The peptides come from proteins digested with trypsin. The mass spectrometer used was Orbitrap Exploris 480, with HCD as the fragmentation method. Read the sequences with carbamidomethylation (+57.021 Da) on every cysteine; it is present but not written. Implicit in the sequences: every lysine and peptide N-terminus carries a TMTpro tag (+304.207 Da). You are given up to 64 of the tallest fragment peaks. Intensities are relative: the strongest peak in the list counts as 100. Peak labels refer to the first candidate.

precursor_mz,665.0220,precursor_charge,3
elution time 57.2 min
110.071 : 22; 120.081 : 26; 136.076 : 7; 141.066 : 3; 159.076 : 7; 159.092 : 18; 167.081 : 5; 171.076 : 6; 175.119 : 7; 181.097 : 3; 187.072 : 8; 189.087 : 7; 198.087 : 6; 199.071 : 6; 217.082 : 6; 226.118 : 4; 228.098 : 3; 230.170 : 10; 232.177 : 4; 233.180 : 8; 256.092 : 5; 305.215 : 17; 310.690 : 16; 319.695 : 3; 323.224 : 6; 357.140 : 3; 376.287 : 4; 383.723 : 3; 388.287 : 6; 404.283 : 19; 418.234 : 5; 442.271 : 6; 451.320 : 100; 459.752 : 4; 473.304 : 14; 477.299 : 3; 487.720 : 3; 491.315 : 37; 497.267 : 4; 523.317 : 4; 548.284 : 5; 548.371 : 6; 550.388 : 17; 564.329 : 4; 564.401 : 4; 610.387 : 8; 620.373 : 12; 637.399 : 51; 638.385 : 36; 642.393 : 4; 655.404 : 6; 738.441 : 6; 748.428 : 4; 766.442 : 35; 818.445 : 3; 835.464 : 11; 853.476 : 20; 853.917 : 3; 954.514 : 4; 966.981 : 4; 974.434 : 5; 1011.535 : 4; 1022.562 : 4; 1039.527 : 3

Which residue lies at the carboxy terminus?
K, lysine.

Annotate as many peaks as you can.
imm F 120.081, int TG-H2O 141.066, int TG 159.076, imm W 159.092, int ST-H2O 171.076, int GE 187.072, int ST 189.087, int ES-H2O 199.071, int ES 217.082, whole tag 305.215, y2-NH3^2+ 310.690, a1 376.287, y3^2+ 383.723, b1 404.283, y4-H2O^2+ 418.234, y1 451.320, b2-H2O 473.304, b2 491.315, a3 610.387, b3-H2O 620.373, y2 637.399, b3 638.385, b4-H2O 748.428, b4 766.442, b5-H2O 835.464, b5 853.476, b6 954.514, b7 1011.535, y6 1039.527

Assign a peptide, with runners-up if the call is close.
VSFQSTGESEWK
ID confidence: 0.99

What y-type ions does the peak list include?
y1, y2, y3 and y6.

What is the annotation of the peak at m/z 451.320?
Ion y1 is the peak at m/z 451.320: the last residue (K), charge 1+.

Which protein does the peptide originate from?
Complement component 1 Q subcomponent-binding protein, mitochondrial (C1QBP, Q07021), residues 209 to 220.